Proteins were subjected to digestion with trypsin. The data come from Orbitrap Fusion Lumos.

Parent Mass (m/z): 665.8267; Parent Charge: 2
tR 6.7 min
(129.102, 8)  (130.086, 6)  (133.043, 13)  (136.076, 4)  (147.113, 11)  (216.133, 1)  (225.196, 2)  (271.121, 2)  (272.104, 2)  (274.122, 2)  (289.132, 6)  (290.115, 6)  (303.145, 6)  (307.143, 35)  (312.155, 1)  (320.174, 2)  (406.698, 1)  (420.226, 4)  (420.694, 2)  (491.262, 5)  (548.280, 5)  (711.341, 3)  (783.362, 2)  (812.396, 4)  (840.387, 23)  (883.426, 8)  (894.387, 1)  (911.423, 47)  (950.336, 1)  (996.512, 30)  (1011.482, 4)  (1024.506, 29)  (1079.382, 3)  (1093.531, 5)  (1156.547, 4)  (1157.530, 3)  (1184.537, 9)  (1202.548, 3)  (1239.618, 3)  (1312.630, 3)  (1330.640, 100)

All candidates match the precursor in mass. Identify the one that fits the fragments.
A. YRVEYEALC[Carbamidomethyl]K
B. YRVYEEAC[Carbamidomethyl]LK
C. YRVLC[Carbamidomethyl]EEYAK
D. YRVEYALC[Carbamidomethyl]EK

Answer: A, YRVEYEALC[Carbamidomethyl]K.

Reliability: firm, 99%
Marked peaks:
1330.640,parent
911.423,b7
307.143,y2
996.512,a8
1024.506,b8
840.387,b6
133.043,C(cam) immonium
147.113,y1
1184.537,b9
129.102,y1-H2O
883.426,a7
130.086,y1-NH3
289.132,y2-H2O
303.145,b2-NH3
290.115,y2-NH3
548.280,b4
491.262,y4
1011.482,y8
1156.547,a9
136.076,Y immonium
812.396,a6
420.226,y3
711.341,b5
783.362,y6
420.694,b6++
320.174,b2
274.122,internal LC[Carbamidomethyl]
894.387,b7-NH3